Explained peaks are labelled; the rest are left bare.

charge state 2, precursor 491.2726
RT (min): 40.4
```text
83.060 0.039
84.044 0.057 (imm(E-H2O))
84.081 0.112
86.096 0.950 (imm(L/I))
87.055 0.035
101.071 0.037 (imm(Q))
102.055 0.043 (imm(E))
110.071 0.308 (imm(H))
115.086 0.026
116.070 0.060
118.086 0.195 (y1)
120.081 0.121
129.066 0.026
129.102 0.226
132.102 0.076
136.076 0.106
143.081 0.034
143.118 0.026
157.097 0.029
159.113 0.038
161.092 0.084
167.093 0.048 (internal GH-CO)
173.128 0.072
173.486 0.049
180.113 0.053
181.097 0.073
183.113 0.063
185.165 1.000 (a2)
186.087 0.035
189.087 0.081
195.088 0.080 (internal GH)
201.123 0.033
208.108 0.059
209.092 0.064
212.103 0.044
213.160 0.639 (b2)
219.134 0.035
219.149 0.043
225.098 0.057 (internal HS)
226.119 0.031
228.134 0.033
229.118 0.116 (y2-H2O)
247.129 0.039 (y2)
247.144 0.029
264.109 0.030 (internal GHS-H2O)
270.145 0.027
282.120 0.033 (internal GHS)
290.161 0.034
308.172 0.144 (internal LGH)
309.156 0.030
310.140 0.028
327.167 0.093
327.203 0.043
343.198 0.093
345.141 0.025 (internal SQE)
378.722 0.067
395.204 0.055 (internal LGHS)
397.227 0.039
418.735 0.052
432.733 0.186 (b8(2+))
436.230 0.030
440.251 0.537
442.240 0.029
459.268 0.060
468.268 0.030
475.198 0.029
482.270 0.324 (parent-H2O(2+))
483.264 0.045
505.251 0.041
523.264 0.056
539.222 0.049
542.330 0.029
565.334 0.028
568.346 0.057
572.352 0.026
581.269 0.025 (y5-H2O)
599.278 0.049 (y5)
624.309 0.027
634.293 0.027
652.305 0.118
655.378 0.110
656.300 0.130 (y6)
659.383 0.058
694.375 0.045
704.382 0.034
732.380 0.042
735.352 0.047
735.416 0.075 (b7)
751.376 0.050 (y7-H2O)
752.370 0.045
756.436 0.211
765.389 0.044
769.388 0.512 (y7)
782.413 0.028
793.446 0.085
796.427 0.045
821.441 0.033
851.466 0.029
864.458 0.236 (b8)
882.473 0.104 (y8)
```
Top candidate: VLLGHSQEV, almost certain
Molecular formula: C43H72N12O14; Intensity explained: 56%; Protein: Denticleless protein homolog (DTL, Q9NZJ0); Neutral mass: 980.531 Da
Probable co-eluting peptide: STVEKLYAA/2 at m/z 491.27, with 161.092 = y2 | 189.087 = b2 | 565.334 = y5 | 694.375 = y6 | 793.446 = y7 | 821.441 = b7

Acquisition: Sample source (organism): Homo sapiens. There was no protease digestion in this experiment. The instrument in this experiment was Orbitrap Fusion; ions were fragmented by HCD.